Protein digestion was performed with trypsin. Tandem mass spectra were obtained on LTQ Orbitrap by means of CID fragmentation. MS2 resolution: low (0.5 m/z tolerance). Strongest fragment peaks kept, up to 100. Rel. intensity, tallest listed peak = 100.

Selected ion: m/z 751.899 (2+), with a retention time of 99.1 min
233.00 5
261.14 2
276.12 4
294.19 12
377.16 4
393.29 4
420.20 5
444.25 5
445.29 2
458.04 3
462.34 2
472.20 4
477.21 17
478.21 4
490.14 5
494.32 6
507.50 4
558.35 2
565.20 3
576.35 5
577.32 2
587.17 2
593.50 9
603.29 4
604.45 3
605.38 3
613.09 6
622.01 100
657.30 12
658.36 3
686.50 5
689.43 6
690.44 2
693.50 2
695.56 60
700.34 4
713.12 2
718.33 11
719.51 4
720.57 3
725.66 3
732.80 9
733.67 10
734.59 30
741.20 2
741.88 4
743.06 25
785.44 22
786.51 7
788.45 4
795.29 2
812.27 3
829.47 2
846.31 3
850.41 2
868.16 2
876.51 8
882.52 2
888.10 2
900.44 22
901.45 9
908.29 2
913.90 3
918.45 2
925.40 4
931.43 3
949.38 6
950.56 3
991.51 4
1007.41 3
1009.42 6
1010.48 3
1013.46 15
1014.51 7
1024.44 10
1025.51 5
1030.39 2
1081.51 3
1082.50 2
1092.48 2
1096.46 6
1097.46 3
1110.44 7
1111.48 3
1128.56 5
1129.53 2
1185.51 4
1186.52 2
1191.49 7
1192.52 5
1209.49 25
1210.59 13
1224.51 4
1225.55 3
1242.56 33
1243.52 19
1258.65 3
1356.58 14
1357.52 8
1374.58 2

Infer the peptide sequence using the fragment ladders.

A precursor at m/z 751.899 with charge 2+ means a neutral mass of 1501.783 Da.

We read the y series from the C-terminus, starting from water plus a proton (19.018):
y2 294.19: +275.17 = a gap consistent with F + K/Q, or K/Q + M(+15.99)
y4 494.32: +200.13 = a gap consistent with A + E, or C + P, or L/I + S, or T + V
y5 657.30: +162.98 = Y
y6 785.44: +128.14 = K/Q
y7 900.44: +115.00 = D
y8 1013.46: +113.02 = L/I
y9 1128.56: +115.10 = D
y10 1185.51: +56.95 = G
y11 1242.56: +57.05 = G
Subtract the last y ion from the whole peptide (MH+): 260.23 = a gap consistent with E + M, or F + L/I, or L/I + M(+15.99), or P + Y

b series, reading in from the N-terminus, initial value a proton (1.007):
b2 261.14: +260.13 = a gap consistent with E + M, or F + L/I, or L/I + M(+15.99), or P + Y
b(n) 490.14: +229.00 = a gap consistent with D + N, or K/Q + T
b(n) 603.29: +113.15 = L/I
b(n) 718.33: +115.04 = D
b(n) 846.31: +127.98 = K/Q
b(n) 1009.42: +163.11 = Y
b(n) 1209.49: +200.07 = a gap consistent with A + E, or C + P, or L/I + S, or T + V
b(n) 1356.58: +147.09 = F
From the final b ion to the full peptide (MH+, water subtracted): 128.20 = K/Q

Putting the steps together: [260.13 Da]GGDLD(K/Q)Y[200.07 Da]F(K/Q). This is not a full sequence. Read L as L or I.

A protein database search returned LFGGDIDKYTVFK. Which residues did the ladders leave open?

Gap 260.13 -> LF (260.152)
Gap 200.07 -> TV (200.116)
The peptide's calculated mass is 1501.782 Da.

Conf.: 99%
Labelled peaks: 261.14 = b2; 276.12 = y2-H2O; 294.19 = y2; 472.20 = b5-H2O; 477.21 = y4-NH3; 478.21 = y4-NH3 isotope; 490.14 = b5; 494.32 = y4; 593.50 = y10++; 603.29 = b6; 622.01 = y11++; 657.30 = y5; 658.36 = y5 isotope; 695.56 = y12++; 700.34 = b7-H2O; 718.33 = b7; 719.51 = b7 isotope; 743.06 = p-H2O++; 785.44 = y6; 786.51 = y6 isotope; 846.31 = b8; 900.44 = y7; 901.45 = y7 isotope; 991.51 = b9-H2O; 1009.42 = b9; 1010.48 = b9 isotope; 1013.46 = y8; 1014.51 = y8 isotope; 1092.48 = b10-H2O; 1128.56 = y9; 1129.53 = y9 isotope; 1185.51 = y10; 1186.52 = y10 isotope; 1191.49 = b11-H2O; 1209.49 = b11; 1210.59 = b11 isotope; 1224.51 = y11-H2O; 1242.56 = y11; 1243.52 = y11 isotope; 1356.58 = b12; 1357.52 = b12 isotope